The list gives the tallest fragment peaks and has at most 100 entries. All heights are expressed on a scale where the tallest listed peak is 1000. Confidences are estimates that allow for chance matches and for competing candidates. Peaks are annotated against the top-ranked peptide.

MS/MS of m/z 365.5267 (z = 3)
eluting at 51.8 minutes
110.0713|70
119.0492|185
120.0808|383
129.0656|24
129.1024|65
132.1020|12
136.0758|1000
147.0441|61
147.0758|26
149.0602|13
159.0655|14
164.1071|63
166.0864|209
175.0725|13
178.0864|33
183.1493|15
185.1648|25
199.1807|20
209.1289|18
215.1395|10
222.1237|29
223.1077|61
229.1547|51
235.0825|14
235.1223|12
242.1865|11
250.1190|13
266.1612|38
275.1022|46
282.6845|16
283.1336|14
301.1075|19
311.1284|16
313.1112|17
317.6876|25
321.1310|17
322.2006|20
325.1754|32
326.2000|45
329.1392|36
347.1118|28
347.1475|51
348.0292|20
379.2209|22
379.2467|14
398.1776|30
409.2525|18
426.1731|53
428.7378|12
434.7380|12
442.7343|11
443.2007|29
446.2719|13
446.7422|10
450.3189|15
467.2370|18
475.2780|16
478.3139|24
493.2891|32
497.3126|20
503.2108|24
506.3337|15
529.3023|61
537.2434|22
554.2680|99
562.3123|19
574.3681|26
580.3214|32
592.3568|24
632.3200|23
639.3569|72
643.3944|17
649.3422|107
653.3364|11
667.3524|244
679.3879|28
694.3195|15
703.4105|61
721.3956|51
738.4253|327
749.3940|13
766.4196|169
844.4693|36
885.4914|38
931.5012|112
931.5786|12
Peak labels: 110.0713 = imm H | 120.0808 = imm F | 136.0758 = imm Y | 166.0864 = y1 | 223.1077 = a2 | 322.2006 = y5^2 | 379.2209 = y6^2 | 379.2467 = int. HKL | 426.1731 = int. SSNH | 467.2370 = int. SNHK | 478.3139 = int. HKLV | 493.2891 = int. NHKL | 506.3337 = y4 | 643.3944 = y5 | 844.4693 = y7 | 931.5012 = y8
Matches:
#1 YSSNHKLVF (confidence 0.99)
Elemental formula: C51H75N13O14
Theoretical neutral mass: 1093.5556 Da
Precursor mass error: +2.4 ppm
Bonds covered: 6 of 8
Protein: DNA damage-binding protein 1 (DDB1, Q16531)
Precursor neutral mass: 1093.558 Da

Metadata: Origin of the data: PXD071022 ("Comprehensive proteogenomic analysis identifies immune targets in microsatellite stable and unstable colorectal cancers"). The sample under study is from Homo sapiens. Sample conditions: material: primary tumor tissue (colon); clinical group: colorectal adenocarcinoma; extract: HLA class I peptides (W6/32 immunoprecipitation). Enzyme: none (no digestion step). MS instrument: Orbitrap Ascend.